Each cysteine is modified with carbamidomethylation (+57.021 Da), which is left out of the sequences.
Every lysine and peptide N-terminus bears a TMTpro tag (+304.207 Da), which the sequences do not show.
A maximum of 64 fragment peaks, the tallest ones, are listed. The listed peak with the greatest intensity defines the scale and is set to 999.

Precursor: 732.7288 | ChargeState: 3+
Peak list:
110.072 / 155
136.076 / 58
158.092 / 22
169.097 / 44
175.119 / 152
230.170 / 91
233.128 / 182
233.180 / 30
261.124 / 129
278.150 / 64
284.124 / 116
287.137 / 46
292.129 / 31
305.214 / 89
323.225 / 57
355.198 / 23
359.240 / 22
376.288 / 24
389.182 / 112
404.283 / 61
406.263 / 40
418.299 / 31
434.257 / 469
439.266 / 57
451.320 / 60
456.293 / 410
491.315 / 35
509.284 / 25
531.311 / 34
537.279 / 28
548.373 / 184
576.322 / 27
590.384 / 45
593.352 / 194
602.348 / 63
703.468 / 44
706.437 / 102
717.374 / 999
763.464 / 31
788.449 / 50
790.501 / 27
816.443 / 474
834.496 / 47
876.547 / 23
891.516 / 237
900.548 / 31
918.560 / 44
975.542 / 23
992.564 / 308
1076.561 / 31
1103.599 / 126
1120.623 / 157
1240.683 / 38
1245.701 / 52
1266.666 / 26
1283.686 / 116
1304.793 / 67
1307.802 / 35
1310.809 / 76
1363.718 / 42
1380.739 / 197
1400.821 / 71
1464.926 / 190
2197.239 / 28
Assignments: {"175.12": "y1", "359.24": "y3", "456.29": "y4", "593.35": "y5", "706.44": "y6", "834.50": "y7", "891.52": "y8", "992.56": "y9", "1120.62": "y10", "1283.69": "y11", "1380.74": "y12", "434.26": "b1", "531.31": "b2", "602.35": "b3", "717.37": "b4", "816.44": "b5", "1076.56": "b7", "158.09": "y1-NH3", "439.27": "y4-NH3", "576.32": "y5-NH3", "975.54": "y9-NH3", "1103.60": "y10-NH3", "1266.67": "y11-NH3", "1363.72": "y12-NH3", "406.26": "a1", "788.45": "a5", "169.10": "internal PA", "233.13": "internal PY-CO", "261.12": "internal PY", "284.12": "internal PAD", "287.14": "internal QTG", "292.13": "internal YQ", "389.18": "internal PYQ", "110.07": "immonium H", "136.08": "immonium Y", "305.21": "whole tag"}
Suggested sequence: EPADVPYQTGQLHPAIR
Match confidence: 99%
Calculated monoisotopic mass: 2195.1660 Da
Share of listed intensity explained: 78%
Cleavages seen: 15 of 16
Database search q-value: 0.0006
Organism: Homo sapiens
Neutral mass: 2195.165 Da
Order taken from the database: A15-I16

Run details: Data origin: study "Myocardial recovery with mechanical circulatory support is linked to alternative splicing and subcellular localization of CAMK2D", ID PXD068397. Sample source (organism): Homo sapiens. The proteins had been digested by trypsin. The mass spectrometer was Q Exactive HF-X. Multiply charged fragments may be listed at their singly charged m/z, since the data were charge-deconvoluted.